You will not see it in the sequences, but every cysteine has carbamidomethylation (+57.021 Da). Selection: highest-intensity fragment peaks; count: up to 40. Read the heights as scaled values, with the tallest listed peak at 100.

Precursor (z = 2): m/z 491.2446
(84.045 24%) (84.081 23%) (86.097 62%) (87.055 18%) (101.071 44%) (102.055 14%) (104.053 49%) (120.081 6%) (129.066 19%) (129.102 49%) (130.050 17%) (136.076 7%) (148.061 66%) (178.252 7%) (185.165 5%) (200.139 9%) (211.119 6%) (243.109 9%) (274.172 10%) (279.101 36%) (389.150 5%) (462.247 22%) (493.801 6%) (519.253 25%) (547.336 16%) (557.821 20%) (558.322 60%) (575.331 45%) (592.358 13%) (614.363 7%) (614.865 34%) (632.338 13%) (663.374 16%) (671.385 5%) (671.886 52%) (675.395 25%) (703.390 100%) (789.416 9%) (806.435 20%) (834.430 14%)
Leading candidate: ARYALQME
Confidence: very likely
Lower-ranked matches: none close
PTMs: none
Elemental formula: C42H68N12O13S
Monoisotopic mass: 980.4750 Da
Intensity explained: 58%
Cleavages seen: 4 of 7
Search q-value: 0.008
Protein: Keratin, type I cytoskeletal 18 (KRT18, P05783)
Residues: 329-336
Organism: Homo sapiens
Ions assigned:
y1: 148.061
y2: 279.101
b4: 462.247
b5: 575.331
b6: 703.390
b7: 834.430
y1-H2O: 130.050
y3-H2O: 389.150
b2-NH3: 211.119
a5: 547.336
a6: 675.395
a7: 806.435
imm E-H2O: 84.045
imm L/I: 86.097
imm Q: 101.071
imm E: 102.055
imm M: 104.053
imm Y: 136.076

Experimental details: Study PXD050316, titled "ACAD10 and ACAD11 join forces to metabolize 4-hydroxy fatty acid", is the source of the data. Taxonomy: Homo sapiens. The sample: material: cell lysate affinity pull-down; extract: anti-HA pull-down. Enzymatic digestion was performed using Glu-C. The spectra come from Orbitrap Fusion Lumos, and fragmentation was by HCD.